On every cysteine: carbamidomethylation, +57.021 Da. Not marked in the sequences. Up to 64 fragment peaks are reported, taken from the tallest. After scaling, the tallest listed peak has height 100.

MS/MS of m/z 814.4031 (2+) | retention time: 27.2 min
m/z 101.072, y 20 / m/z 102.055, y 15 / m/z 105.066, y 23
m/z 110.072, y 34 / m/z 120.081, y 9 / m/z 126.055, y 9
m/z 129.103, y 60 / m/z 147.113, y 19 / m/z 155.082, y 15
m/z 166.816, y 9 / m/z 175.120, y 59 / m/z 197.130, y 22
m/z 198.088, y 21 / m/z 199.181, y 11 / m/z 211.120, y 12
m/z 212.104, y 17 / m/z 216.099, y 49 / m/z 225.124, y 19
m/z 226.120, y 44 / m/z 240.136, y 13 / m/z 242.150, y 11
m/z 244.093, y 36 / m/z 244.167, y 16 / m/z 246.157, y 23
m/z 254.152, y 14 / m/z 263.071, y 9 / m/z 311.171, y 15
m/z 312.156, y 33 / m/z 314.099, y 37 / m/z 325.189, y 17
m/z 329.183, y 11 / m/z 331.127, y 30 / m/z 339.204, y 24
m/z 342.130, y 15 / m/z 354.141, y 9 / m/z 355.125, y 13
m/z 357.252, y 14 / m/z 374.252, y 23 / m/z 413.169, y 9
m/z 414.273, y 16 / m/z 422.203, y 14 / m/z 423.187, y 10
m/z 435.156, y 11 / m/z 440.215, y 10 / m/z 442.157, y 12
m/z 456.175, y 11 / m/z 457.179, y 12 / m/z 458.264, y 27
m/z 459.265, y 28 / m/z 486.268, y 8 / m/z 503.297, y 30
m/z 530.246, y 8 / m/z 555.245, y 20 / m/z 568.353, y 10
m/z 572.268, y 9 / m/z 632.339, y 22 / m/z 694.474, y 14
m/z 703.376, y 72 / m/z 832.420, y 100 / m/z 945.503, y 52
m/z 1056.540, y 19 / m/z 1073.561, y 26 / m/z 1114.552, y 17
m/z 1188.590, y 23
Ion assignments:
175.120: y(1)+
246.157: y(2)+
374.252: y(3)+
503.297: y(4)+
632.339: y(5)+
703.376: y(6)+
832.420: y(7)+
945.503: y(8)+
1073.561: y(9)+
1188.590: y(10)+
225.124: b(2)+
312.156: b(3)+
440.215: b(4)+
555.245: b(5)+
486.268: y(4)-NH3+
1056.540: y(9)-NH3+
422.203: b(4)-H2O+
423.187: b(4)-NH3+
197.130: a(2)+
198.088: internal-SQ-H2O
216.099: internal-SQ
242.150: internal-QL
244.093: internal-QD
311.171: internal-LSQ-H2O
329.183: internal-LSQ
331.127: internal-SQD
101.072: immonium Q
102.055: immonium E
What it could be:
- [Gln->pyro-Glu]-QLSQDQLEAEEKAR: almost certain
Theoretical neutral mass: 1626.7849 Da | Precursor error: +4.1 ppm | From protein: SNW domain-containing protein 1 (SNW1, Q13573) | Protein's organism: Homo sapiens

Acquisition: The biological source of the sample is Homo sapiens. Note that fragmentation was by HCD.